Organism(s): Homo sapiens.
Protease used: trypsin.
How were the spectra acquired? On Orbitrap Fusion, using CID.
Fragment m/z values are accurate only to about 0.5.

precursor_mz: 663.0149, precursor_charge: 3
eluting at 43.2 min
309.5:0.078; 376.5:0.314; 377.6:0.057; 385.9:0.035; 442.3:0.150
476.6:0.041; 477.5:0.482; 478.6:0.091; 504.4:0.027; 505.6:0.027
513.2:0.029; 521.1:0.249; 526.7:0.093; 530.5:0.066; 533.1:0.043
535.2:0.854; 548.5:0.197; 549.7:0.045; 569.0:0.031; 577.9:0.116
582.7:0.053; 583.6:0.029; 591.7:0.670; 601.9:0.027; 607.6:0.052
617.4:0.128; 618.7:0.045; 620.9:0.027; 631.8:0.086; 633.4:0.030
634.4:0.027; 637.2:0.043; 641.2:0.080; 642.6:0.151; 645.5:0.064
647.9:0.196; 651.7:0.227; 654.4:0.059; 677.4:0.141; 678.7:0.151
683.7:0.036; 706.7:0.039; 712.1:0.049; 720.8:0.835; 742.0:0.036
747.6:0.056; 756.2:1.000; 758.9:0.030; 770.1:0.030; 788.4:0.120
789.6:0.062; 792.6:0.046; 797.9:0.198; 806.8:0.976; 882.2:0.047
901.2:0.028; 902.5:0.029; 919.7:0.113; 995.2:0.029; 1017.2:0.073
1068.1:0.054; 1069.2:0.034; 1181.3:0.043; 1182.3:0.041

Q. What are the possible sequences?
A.
1. (+229.16)-HSAENNWIEEATK(+229.16) - confident

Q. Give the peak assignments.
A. 756.2 = b11++ | 806.8 = b12++ | 535.2 = b7++ | 720.8 = b10++ | 591.7 = b8++ | 477.5 = y2+ | 376.5 = y1+ | 797.9 = b12-H2O++ or b12-NH3++ | 548.5 = y3+ | 677.4 = y4+ | 919.7 = y6+ | 478.6 = y2+ 13C | 530.5 = y3-H2O+ | 789.6 = y5-NH3+ | 654.4 = b4+ | 377.6 = y1+ 13C

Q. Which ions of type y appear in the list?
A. y1, y2, y3, y4 and y6.

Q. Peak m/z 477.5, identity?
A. Identity of m/z 477.5: y2+ - the last 2 residues (TK), charge 1+.

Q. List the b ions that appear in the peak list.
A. b4, b7, b8, b10, b11 and b12.

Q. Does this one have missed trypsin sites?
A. None.